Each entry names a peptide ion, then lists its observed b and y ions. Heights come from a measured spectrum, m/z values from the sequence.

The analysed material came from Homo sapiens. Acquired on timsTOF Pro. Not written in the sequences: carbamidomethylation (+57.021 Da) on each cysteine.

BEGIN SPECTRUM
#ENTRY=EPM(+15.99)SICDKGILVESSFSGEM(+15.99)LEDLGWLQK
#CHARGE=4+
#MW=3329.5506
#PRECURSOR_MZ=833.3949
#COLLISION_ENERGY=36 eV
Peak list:
551.301; 4 y9²⁺
761.366; 60 y13²⁺
834.901; 100 y14²⁺
878.417; 51 y15²⁺
948.940; 27 b17²⁺
977.450; 66 b18²⁺
986.454; 33 y17²⁺
1092.530; 21 y19²⁺
1101.594; 9 y9
1236.553; 38 b22²⁺
1260.596; 23 b11
END SPECTRUM

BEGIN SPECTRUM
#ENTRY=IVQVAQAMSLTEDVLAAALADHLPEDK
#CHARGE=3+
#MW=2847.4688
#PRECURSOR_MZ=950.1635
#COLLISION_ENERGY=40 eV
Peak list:
341.218; 100 b3
440.287; 24 b4
488.235; 27 y4
511.324; 16 b5
601.319; 36 y5
639.382; 15 b6
710.420; 27 b7
738.378; 10 y6
841.460; 15 b8
853.405; 18 y7
924.442; 22 y8
928.492; 8 b9
1004.515; 41 y19²⁺
1037.526; 6 y9
1070.036; 28 y20²⁺
1105.554; 7 y21²⁺
1169.583; 24 y22²⁺
1205.102; 22 y23²⁺
1254.636; 21 y24²⁺
END SPECTRUM

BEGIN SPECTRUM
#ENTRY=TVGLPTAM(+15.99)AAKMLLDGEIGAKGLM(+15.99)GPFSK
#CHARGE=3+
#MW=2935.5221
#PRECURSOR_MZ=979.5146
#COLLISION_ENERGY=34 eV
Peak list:
554.795; 92 y11²⁺
611.337; 98 y12²⁺
704.369; 55 y14²⁺
765.407; 100 b15²⁺
787.402; 82 b8
858.439; 7 b9
980.523; 54 y9
1108.582; 50 y11
1188.612; 80 b12
1221.666; 7 y12
1407.730; 7 y14
1529.807; 26 b15
END SPECTRUM

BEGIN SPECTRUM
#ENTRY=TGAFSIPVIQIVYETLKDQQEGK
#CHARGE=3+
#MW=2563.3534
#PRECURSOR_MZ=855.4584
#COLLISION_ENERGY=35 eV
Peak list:
230.114; 100 b3
377.182; 53 b4
464.214; 50 b5
577.298; 17 b6
832.416; 71 y7
896.478; 57 y15²⁺
945.500; 35 y8
994.539; 56 y17²⁺
1094.597; 58 y19²⁺
END SPECTRUM

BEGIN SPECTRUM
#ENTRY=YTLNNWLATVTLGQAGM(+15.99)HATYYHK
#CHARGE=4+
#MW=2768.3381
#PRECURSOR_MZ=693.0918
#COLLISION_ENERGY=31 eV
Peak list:
447.235; 17 y3
562.253; 27 y9²⁺
597.772; 29 y10²⁺
606.288; 29 b5
610.298; 21 y4
661.801; 18 y11²⁺
690.312; 100 y12²⁺
711.346; 13 y5
746.854; 16 y13²⁺
782.383; 20 y6
792.367; 18 b6
797.378; 39 y14²⁺
846.912; 28 y15²⁺
897.436; 28 y16²⁺
905.452; 14 b7
919.442; 13 y7
932.954; 12 y17²⁺
976.489; 3 b8
989.496; 40 y18²⁺
1066.478; 15 y8
1077.536; 17 b9
1194.536; 12 y10
END SPECTRUM